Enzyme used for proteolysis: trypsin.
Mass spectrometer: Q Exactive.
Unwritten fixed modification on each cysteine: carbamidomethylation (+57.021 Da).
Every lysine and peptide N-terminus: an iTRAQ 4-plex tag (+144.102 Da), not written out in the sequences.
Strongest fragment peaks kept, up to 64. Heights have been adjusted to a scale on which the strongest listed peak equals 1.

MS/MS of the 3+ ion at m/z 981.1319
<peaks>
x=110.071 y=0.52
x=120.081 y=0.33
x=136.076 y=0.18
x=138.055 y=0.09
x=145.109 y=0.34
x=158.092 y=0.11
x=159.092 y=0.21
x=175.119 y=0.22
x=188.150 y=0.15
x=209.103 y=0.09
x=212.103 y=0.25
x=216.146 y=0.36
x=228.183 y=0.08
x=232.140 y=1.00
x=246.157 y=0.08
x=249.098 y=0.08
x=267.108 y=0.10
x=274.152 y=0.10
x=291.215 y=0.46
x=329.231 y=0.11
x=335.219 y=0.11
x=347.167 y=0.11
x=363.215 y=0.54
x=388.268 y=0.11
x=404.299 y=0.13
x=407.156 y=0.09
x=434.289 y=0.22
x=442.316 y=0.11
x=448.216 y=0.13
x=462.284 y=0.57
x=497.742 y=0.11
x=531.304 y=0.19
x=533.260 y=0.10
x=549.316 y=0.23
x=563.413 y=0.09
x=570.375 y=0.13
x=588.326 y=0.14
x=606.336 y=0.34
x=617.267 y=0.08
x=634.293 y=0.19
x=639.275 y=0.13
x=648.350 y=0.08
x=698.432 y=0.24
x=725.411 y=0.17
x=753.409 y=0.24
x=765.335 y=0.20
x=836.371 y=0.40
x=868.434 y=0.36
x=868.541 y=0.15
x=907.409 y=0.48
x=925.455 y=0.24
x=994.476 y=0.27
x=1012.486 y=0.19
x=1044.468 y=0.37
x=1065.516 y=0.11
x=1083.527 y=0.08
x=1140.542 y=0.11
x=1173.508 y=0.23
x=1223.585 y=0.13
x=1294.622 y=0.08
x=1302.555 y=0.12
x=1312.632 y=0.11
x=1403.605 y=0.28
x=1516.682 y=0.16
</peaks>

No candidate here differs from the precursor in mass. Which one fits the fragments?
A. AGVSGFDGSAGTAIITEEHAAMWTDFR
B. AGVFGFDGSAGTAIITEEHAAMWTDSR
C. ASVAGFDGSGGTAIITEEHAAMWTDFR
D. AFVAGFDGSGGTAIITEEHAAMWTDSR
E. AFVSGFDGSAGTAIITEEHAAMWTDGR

Answer: E
Totals of matched b and y ions: 2 for A, 2 for B, 2 for C, 4 for D and 25 for E.

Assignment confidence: 99%
Fragment annotation: 110.071 = H immonium; 120.081 = F immonium; 145.109 = intact tag; 158.092 = y1-NH3; 159.092 = W immonium; 175.119 = y1; 188.150 = a1; 209.103 = internal HA; 216.146 = b1; 232.140 = y2; 249.098 = internal EH-H2O; 267.108 = internal EH; 335.219 = a2; 347.167 = y3; 363.215 = b2; 407.156 = internal SGFD; 434.289 = a3; 448.216 = y4; 462.284 = b3; 531.304 = b4-H2O; 549.316 = b4; 588.326 = b5-H2O; 606.336 = b5; 617.267 = y5-NH3; 634.293 = y5; 725.411 = a6; 753.409 = b6; 765.335 = y6; 836.371 = y7; 868.434 = b7; 907.409 = y8; 925.455 = b8; 994.476 = b9-H2O; 1012.486 = b9; 1044.468 = y9; 1065.516 = b10-H2O; 1083.527 = b10; 1140.542 = b11; 1173.508 = y10; 1223.585 = b12-H2O; 1294.622 = b13-H2O; 1302.555 = y11; 1312.632 = b13; 1403.605 = y12; 1516.682 = y13